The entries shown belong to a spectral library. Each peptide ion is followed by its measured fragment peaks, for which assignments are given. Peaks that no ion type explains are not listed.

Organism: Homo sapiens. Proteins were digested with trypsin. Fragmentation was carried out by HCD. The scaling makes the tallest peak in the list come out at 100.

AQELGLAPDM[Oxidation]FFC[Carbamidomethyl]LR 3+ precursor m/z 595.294
102.056	9	imm(E)
120.082	74	imm(F)
133.044	10	imm(C(cam))
143.119	24	internal-LG-CO
169.098	9	internal-AP
171.113	28	internal-LG
175.120	42	y1
183.078	33	b2-NH3
185.092	11	internal-PD-CO
200.105	69	b2
213.088	43	internal-PD
258.110	8	internal-QE
284.197	8	internal-LGL
288.204	26	y2
300.158	9	internal-ELG
329.147	26	b3
360.122	16	internal-PDM[Oxidation]
371.193	11	internal-QEL
448.233	45	y3
519.248	49	y8-CH4SO²⁺
542.237	9	y8-H2O²⁺
551.249	100	y8²⁺
554.768	15	y9-CH4SO²⁺
586.765	33	y9²⁺
612.338	9	b6
742.370	50	y5
825.411	31	y6-CH4SO
889.405	24	y6
940.438	12	y7-CH4SO
941.438	13	y7-CH4SO+i
1004.441	12	y7
1101.486	12	y8
Estimated probability: 0.99